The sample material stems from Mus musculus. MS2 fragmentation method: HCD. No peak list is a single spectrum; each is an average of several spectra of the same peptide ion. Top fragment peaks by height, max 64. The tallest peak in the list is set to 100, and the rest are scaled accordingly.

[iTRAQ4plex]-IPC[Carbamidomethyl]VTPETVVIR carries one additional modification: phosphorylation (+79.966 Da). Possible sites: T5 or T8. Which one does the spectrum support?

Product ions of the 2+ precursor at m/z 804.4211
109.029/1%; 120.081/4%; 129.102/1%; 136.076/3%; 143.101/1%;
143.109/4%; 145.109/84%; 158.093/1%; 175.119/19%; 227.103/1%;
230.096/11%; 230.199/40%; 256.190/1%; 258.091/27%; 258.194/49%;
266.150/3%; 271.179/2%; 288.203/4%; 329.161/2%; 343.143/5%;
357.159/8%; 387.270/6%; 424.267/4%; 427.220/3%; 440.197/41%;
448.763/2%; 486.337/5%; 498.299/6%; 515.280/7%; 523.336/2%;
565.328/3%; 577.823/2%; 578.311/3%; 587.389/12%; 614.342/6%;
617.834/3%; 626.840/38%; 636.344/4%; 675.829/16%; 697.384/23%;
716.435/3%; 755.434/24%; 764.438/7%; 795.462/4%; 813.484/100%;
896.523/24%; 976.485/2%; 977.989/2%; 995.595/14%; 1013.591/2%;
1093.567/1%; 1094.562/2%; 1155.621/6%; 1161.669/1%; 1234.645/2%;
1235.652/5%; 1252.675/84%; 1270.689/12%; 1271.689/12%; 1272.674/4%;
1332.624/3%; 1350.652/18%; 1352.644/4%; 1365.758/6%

ion(s): y5 at 587.389, y6 at 716.435 and y7 at 813.484 | fits: T5 | does not fit: T8. Site = T5; peptide = [iTRAQ4plex]-IPC[Carbamidomethyl]VT[Phospho]PETVVIR.

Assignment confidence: almost certain
Ion assignments:
- 145.109: tag ion
- 158.093: y1-NH3
- 175.119: y1
- 227.103: internal PE
- 230.096: internal PC[Carbamidomethyl]-CO
- 230.199: a1
- 258.091: internal PC[Carbamidomethyl]
- 258.194: b1
- 271.179: y2-NH3
- 288.203: y2
- 357.159: internal PC[Carbamidomethyl]V
- 387.270: y3
- 427.220: internal PETV
- 448.763: y8-H3PO4++
- 486.337: y4
- 498.299: y9-H3PO4++
- 515.280: b3
- 578.311: y10-H3PO4++
- 587.389: y5
- 614.342: b4
- 626.840: y11-H3PO4++
- 675.829: y11++
- 697.384: b5-H3PO4
- 716.435: y6
- 755.434: prec-H3PO4++
- 813.484: y7
- 896.523: y8-H3PO4
- 976.485: y8-H2O
- 995.595: y9-H3PO4
- 1093.567: y9
- 1094.562: y9 iso1
- 1155.621: y10-H3PO4
- 1252.675: y11-H3PO4
- 1350.652: y11